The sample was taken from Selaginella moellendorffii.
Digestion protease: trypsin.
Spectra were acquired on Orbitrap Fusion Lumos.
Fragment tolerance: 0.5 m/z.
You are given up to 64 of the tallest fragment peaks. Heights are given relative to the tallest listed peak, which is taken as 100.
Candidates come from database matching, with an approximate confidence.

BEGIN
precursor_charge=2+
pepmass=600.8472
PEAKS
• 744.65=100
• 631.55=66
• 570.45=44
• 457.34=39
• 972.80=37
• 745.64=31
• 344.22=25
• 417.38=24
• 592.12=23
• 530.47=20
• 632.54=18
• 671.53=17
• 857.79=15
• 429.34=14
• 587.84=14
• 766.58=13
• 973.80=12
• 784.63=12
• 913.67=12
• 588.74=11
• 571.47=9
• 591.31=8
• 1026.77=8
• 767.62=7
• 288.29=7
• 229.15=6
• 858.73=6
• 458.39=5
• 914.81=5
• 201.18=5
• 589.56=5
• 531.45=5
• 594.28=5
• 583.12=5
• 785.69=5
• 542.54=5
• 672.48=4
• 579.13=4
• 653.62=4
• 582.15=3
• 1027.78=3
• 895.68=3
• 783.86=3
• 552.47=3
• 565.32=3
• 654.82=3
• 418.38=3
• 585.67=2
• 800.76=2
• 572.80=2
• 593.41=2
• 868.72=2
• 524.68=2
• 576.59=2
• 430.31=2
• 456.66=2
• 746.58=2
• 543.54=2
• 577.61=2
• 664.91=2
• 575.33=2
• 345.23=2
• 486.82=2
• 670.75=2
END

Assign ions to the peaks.
y6: 744.65
y5: 631.55
b5: 570.45
b4: 457.34
y8: 972.80
y6 M+1: 745.64
b3: 344.22
y3: 417.38
prec-H2O++: 592.12
y4: 530.47
y5 M+1: 632.54
b6: 671.53
y7: 857.79
a4 or y7++: 429.34
b7-H2O: 766.58
y8 M+1: 973.80
b7: 784.63
b8: 913.67
b5 M+1: 571.47
b9: 1026.77
b7-H2O M+1: 767.62
y2: 288.29
y7 M+1: 858.73
b4 M+1: 458.39
b8 M+1: 914.81
y4 M+1: 531.45
b7 M+1: 785.69
b6 M+1: 672.48
b9 M+1: 1027.78
b8-H2O: 895.68
b5-H2O: 552.47
y3 M+1: 418.38

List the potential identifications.
1. DLDIITLELR, probability 0.99

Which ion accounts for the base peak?
The ion y6 accounts for m/z 744.65: the last 6 residues (ITLELR), charge 1+.

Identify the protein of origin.
Obg-like ATPase 1 (SELMODRAFT_158442, D8SQ90), residues 149 to 158.

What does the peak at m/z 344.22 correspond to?
m/z 344.22 is identified as b3, representing the first 3 residues (DLD), charge 1+.

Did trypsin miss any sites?
No.